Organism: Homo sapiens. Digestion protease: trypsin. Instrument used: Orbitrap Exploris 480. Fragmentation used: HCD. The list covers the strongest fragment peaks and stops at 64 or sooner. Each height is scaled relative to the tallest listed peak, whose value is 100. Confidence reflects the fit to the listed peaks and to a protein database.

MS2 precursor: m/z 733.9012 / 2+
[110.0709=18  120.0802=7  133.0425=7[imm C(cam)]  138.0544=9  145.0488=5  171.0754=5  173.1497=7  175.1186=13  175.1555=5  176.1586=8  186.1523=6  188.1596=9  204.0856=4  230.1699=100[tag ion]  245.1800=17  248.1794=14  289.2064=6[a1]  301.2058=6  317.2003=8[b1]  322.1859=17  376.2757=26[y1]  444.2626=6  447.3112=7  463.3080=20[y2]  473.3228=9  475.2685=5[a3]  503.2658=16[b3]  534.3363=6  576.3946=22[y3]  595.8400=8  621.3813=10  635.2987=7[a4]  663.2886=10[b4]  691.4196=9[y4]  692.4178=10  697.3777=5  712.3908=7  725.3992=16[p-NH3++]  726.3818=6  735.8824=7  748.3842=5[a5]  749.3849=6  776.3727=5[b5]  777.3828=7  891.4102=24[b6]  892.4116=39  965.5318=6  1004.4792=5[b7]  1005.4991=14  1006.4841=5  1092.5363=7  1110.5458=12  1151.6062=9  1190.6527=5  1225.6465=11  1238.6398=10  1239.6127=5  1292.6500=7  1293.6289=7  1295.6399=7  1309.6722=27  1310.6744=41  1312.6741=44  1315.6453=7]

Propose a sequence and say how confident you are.
(+229.16)-SGEC(+57.02)IDISK(+229.16)
Confidence in the match: very high
Lower-ranked matches: none in contention

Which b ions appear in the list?
b1, b3, b4, b5, b6 and b7.